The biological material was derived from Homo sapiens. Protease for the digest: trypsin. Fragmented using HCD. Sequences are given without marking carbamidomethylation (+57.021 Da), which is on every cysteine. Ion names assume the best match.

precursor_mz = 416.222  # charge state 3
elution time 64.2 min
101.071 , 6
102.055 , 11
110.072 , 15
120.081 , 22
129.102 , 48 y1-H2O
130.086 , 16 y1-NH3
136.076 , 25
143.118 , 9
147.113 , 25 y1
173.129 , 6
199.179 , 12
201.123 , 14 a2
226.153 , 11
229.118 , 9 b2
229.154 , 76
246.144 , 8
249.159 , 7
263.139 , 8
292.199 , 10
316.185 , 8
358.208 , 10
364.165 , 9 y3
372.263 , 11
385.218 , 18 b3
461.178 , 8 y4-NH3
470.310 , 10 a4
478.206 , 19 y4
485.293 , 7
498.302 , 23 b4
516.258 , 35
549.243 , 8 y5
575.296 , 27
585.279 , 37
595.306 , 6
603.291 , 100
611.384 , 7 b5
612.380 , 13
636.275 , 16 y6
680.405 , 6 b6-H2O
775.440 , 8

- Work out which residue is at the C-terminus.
  K, that is, lysine.

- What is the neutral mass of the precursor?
  Take the m/z, subtract 1.00728, multiply what remains by 3, and you get 1245.644 Da.

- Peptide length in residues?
  It has 11 residues.

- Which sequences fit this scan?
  {"DLRIISANGCK": "very strong"}